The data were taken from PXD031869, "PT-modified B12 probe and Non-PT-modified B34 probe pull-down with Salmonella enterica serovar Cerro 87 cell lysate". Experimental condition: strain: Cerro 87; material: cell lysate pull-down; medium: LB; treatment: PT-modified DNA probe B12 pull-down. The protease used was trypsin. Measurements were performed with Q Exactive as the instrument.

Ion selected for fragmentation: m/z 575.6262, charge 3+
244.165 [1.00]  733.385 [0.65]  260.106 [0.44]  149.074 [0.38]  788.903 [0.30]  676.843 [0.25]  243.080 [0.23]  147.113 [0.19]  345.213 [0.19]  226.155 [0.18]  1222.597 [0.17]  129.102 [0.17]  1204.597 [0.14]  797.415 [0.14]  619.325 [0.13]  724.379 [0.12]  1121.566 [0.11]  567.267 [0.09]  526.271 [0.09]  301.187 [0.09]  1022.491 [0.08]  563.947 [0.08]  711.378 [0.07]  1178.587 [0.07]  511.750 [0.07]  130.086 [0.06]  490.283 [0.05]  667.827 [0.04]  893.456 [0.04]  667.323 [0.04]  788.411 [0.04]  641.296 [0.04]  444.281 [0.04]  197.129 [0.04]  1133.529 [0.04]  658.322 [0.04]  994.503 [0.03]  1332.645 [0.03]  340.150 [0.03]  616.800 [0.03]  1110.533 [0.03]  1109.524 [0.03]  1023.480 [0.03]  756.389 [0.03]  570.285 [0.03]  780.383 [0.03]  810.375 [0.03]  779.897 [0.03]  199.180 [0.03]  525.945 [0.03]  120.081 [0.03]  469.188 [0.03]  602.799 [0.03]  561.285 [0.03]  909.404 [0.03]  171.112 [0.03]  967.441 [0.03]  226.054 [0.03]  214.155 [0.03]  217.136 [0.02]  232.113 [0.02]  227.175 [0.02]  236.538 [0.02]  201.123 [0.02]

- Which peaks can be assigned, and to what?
  147.113 is y1 +K, 244.165 is y2 +P, 345.213 is y3 +T, 444.281 is y4 +V, 490.283 is y8++, 619.325 is y10++ +EE, 676.843 is y11++ +D, 733.385 is y12++ +L, 797.415 is y13++ +Q, 260.106 is b2 +MQ, 641.296 is b10++, 129.102 is y1-H2O, 130.086 is y1-NH3, 226.155 is y2-H2O, 724.379 is y12-H2O++, 788.411 is y13-H2O++, 788.903 is y13-NH3++, 243.080 is b2-NH3, 232.113 is a2, 201.123 is internal VT

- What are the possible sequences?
  MQLDEELRHEVTPK
Assignment confidence: 0.99
Runners-up: n/a

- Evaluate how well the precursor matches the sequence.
  The expected m/z is 575.6260, making the error +0.3 ppm.

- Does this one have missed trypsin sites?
  It contains 1, located after R8.